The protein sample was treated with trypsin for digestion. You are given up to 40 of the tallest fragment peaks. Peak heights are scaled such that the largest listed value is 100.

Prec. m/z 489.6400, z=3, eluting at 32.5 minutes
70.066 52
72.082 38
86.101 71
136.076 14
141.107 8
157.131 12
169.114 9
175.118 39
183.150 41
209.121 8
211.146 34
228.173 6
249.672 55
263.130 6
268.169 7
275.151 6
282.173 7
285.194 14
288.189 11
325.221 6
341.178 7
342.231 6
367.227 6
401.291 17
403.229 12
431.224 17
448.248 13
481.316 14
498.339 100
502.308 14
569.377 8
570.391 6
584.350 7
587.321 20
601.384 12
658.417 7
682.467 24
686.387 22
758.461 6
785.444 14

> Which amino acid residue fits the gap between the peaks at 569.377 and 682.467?
It works out to 113.090, which fits leucine or isoleucine (L/I) (residue mass 113.084).

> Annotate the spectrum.
175.118 = y(1), 401.291 = y(3), 498.339 = y(4), 249.672 = y(4)++, 569.377 = y(5), 285.194 = y(5)++, 682.467 = y(6), 367.227 = b(4), 686.387 = b(7), 785.444 = b(8), 481.316 = y(4)-NH3, 183.150 = int(PL-CO), 211.146 = int(PL), 268.169 = int(PLG), 431.224 = int(PLGY), 587.321 = int(PLGYVG), 70.066 = imm P, 72.082 = imm V, 136.076 = imm Y

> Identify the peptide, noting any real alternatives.
VPLGYVGVLAPLLR (0.99)

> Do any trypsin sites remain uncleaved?
Zero missed sites.

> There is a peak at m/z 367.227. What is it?
The annotation at m/z 367.227 is b(4), which stands for the first 4 residues (VPLG), charge 1+.